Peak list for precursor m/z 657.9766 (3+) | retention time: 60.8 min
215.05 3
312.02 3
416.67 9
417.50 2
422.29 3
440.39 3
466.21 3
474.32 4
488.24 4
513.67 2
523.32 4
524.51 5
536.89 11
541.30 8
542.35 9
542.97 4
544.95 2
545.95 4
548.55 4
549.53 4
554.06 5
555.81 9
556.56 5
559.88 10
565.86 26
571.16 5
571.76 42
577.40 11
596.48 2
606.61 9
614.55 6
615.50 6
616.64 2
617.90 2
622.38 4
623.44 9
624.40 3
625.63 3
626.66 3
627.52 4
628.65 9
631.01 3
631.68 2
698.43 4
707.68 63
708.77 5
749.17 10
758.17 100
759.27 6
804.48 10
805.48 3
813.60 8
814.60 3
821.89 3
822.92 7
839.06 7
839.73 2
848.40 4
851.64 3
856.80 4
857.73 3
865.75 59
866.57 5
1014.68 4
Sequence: ELSQTDSTYDSEKLAER (0.99)
Modifications: none | Calculated monoisotopic mass: 1970.9069 Da | Explained intensity: 52% | Cleavages seen: 9 of 16 | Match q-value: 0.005
Identified fragments: 488.24: y4; 416.67: y7^2 +SEK; 474.32: y8^2 +D; 555.81: y9^2 +Y; 606.61: y10^2 +T; 707.68: y12^2 +DS; 758.17: y13^2 +T; 821.89: y14^2 +Q; 865.75: y15^2 +S; 577.40: y15^3; 541.30: b5-H2O; 215.05: a2; 542.35: b5-NH3 or y14-H2O^3; 749.17: y13-H2O^2 or y13-NH3^2

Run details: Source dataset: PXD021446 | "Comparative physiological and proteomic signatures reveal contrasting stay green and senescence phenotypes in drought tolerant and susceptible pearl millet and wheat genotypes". Organisms in this study: Triticum aestivum and [Pennisetum] glaucum subsp. monodii. Enzymatic digestion was performed using trypsin. Mass spectrometer LTQ Orbitrap Elite, fragmentation CID. Fragments were measured at unit resolution, so match them within 0.5 m/z.